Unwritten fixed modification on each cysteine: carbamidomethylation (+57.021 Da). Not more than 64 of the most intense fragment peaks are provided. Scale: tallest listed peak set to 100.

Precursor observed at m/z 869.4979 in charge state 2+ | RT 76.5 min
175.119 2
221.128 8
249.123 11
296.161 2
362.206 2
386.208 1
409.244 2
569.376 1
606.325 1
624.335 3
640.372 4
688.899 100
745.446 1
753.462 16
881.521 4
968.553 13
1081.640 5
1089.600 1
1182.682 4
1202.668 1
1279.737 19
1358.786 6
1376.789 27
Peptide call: TFLPPTLSQPSPALLR [confident, 99%]
Modifications: none
Chemical formula: C81H132N20O22
Calculated mass: 1736.9825 Da
Precursor mass error: -0.7 ppm
Backbone bonds with an ion: 10 of 15
Source protein: phosphoserine transaminase (SMACR_04494, A0A8S9A163)
Precursor neutral mass: 1736.981 Da
Interpreted peaks: 175.119 y1; 221.128 a2; 249.123 b2; 296.161 internal PPT; 362.206 b3; 409.244 internal LPPT; 569.376 y5; 624.335 internal PPTLSQ; 640.372 y12²⁺; 688.899 y13²⁺; 745.446 y14²⁺; 753.462 y7; 881.521 y8; 968.553 y9; 1081.640 y10; 1182.682 y11; 1279.737 y12; 1358.786 y13-H2O; 1376.789 y13

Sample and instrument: The sample under study is from Sordaria macrospora. Experimental condition: strain: R19027 (wild type); genotype: wild type; genome: PRJNA391581; material: mycelium; time: 7 days; medium: BMM liquid medium; method: trypsin digestion, pH 8. The enzyme used for digestion was trypsin.